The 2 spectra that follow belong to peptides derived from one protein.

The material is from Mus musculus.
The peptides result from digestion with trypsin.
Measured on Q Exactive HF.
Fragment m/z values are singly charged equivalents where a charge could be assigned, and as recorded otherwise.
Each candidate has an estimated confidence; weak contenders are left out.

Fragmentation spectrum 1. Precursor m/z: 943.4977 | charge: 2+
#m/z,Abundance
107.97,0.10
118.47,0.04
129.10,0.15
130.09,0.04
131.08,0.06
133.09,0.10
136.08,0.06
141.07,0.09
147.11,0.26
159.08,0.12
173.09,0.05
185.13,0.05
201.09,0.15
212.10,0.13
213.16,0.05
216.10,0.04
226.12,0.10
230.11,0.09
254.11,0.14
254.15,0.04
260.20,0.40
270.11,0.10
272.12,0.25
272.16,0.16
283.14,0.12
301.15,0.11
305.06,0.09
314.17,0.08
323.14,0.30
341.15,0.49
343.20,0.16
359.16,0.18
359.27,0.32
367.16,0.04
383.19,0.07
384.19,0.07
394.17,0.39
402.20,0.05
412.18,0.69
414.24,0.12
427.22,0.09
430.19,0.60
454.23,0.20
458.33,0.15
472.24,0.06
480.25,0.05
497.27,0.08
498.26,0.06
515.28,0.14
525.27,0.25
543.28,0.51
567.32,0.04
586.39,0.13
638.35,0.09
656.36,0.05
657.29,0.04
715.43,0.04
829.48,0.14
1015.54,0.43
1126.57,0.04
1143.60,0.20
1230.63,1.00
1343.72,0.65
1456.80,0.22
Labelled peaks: 147.11 = y1, 260.20 = y2, 359.27 = y3, 458.33 = y4, 586.39 = y5, 715.43 = y6, 829.48 = y7, 1015.54 = y9, 1143.60 = y10, 1230.63 = y11, 1343.72 = y12, 1456.80 = y13, 201.09 = b2, 272.12 = b3, 359.16 = b4, 430.19 = b5, 543.28 = b6, 656.36 = b7, 129.10 = y1-H2O, 130.09 = y1-NH3, 1126.57 = y10-NH3, 254.11 = b3-H2O, 341.15 = b4-H2O, 412.18 = b5-H2O, 525.27 = b6-H2O, 638.35 = b7-H2O, 173.09 = a2, 402.20 = a5, 515.28 = a6, 131.08 = internal AS-CO, 141.07 = internal AS-H2O, 159.08 = internal AS, 185.13 = internal AI, 212.10 = internal AAS-H2O, 213.16 = internal VL, 216.10 = internal SQ, 230.11 = internal AAS, 254.15 = internal SAI-H2O, 272.16 = internal SAI, 301.15 = internal AASA, 343.20 = internal ASAI
Putative peptide: EAASAILSQADNEQVVLK, 99%

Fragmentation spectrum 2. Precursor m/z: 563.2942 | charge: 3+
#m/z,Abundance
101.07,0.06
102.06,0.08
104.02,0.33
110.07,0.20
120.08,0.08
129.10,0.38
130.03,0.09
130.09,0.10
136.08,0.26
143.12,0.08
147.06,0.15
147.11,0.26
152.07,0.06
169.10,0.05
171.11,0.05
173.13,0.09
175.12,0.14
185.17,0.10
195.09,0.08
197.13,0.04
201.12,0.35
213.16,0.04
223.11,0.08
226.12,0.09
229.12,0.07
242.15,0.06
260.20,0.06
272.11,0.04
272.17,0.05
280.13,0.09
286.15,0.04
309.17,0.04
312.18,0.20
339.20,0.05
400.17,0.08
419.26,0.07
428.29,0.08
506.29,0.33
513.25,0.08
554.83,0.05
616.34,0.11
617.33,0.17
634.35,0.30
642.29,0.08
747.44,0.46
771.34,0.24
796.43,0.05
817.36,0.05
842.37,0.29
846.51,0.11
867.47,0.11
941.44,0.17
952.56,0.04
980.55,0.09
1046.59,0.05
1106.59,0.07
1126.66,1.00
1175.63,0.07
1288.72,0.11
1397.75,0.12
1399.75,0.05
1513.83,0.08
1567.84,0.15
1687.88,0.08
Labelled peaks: 147.11 = y1, 419.26 = y4, 506.29 = y5, 634.35 = y6, 747.44 = y7, 846.51 = y8, 1046.59 = y10, 1175.63 = y11, 1288.72 = y12, 1513.83 = y14, 272.11 = b2, 400.17 = b3, 513.25 = b4, 642.29 = b5, 771.34 = b6, 842.37 = b7, 941.44 = b8, 129.10 = y1-H2O, 130.09 = y1-NH3, 616.34 = y6-H2O, 617.33 = y6-NH3, 309.17 = y6-NH3++, 1399.75 = y13-NH3, 147.06 = a1, 1687.88 = p, 339.20 = internal PQI, 101.07 = immonium Q, 102.06 = immonium E
Putative peptide: C(pam)PQIEEAVIQSGSKK, 85%

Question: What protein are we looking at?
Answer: Guanine nucleotide-binding protein-like 3 (Gnl3, Q8CI11).

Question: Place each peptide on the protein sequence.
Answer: CPQIEEAVIQSGSKK (156-170), EAASAILSQADNEQVVLK (330-347).

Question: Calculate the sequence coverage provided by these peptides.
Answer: 6% coverage, from 33 of 538 residues.